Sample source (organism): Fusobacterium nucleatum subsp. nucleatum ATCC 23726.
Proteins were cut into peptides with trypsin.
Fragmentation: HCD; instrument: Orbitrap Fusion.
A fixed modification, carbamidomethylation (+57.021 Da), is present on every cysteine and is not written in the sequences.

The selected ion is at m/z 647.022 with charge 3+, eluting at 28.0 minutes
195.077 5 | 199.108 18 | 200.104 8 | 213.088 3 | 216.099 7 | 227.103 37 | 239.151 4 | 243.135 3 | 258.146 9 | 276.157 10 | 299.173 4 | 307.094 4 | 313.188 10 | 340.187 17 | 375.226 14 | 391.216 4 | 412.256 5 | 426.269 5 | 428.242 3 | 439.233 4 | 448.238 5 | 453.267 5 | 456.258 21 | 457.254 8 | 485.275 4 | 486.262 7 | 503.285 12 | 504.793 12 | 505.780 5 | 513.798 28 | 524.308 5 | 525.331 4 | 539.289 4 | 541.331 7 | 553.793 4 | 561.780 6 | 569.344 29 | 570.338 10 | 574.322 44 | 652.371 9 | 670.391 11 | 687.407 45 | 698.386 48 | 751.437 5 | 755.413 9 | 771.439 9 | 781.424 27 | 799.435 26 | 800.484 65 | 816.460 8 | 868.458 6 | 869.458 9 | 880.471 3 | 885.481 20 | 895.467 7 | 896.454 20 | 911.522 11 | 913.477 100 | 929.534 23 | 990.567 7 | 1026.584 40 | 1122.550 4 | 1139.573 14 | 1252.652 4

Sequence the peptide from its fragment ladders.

The neutral mass calculated from the precursor m/z 647.022 and charge 3+ is 1938.044 Da.

Take water plus a proton (19.018) as the start and read the y series from the C-terminus:
y2 276.157: +257.139 = perhaps E + K, or R + T (order unknown)
y3 375.226: +99.069 = V
y4 503.285: +128.059 = Q
y5 574.322: +71.037 = A
y6 687.407: +113.085 = L/I
y7 800.484: +113.077 = L/I
y8 929.534: +129.050 = E
y9 1026.584: +97.050 = P
Gap from the last y ion to MH+: 912.47 = unidentified residues

Here is the b series, read from the N-terminus and starting from a proton (1.007):
b ion 456.258: +455.251 = unidentified residues
b ion 569.344: +113.086 = L/I
b ion 698.386: +129.042 = E
b ion 799.435: +101.049 = T
b ion 913.477: +114.042 = N
b ion 1139.573: +226.096 = perhaps E + P (order unknown)
b ion 1252.652: +113.079 = L/I

Partial sequence: (455.251 Da)LETNPELLAQV(257.139 Da). Any L could be I.

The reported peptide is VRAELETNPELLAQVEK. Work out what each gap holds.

- VRAE: calculated 455.249, observed 455.251
- EK: calculated 257.138, observed 257.139
Peptide mass: 1938.042 Da (calculated).

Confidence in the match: 99%
Matched peaks:
913.477 b8
800.484 y7
698.386 b6
687.407 y6
574.322 y5
1026.584 y9
227.103 int. PE
569.344 b5
513.798 y9++
781.424 b7-H2O
799.435 b7
929.534 y8
456.258 b4
896.454 b8-NH3
885.481 a8
199.108 int. PE-CO
340.187 int. PEL
1139.573 b10
375.226 y3
504.793 y9-H2O++
503.285 y4
911.522 y8-H2O
670.391 a6
276.157 y2
313.188 int. LAQ
652.371 int. PELLAQ
258.146 y2-H2O
771.439 a7
200.104 int. AQ
486.262 y4-NH3
895.467 b8-H2O
216.099 int. TN
561.780 b10-NH3++
448.238 b8-H2O++
524.308 int. PELLA
412.256 int. LAQV
239.151 b2-NH3
1122.550 b10-NH3
485.275 y4-H2O
299.173 int. AQV
391.216 b7-H2O++
439.233 b4-NH3
1252.652 b11
243.135 int. EL